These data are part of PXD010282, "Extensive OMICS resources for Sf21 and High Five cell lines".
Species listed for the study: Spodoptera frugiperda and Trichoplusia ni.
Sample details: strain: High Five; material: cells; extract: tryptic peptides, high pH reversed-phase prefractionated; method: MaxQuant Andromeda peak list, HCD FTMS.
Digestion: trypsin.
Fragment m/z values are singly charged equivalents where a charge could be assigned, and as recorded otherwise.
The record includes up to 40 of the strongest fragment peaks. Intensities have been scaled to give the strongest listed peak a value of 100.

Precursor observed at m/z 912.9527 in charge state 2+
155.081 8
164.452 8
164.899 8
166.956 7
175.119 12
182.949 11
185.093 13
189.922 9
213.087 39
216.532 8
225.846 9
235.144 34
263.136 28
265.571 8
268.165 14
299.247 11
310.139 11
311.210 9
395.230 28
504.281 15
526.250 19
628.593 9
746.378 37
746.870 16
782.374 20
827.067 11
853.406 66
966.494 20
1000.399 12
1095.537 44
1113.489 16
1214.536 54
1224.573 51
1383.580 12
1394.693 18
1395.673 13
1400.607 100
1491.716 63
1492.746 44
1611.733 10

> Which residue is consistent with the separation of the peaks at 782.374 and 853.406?
Taking the difference yields 71.032, in agreement with alanine (A), residue mass 71.037.

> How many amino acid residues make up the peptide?
16 residues long.

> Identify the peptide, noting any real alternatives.
VYAPGLEEIAYDTVER [secure]

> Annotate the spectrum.
internal PG at 155.08 | y(1) at 175.12 | a(2) at 235.14 | b(2) at 263.14 | internal PGL at 268.17 | y(4) at 504.28 | internal PGLEE at 526.25 | y(13)²⁺ at 746.38 | y(6) at 782.37 | y(7) at 853.41 | y(8) at 966.49 | y(9) at 1095.54 | y(10) at 1224.57 | y(12) at 1394.69 | y(13) at 1491.72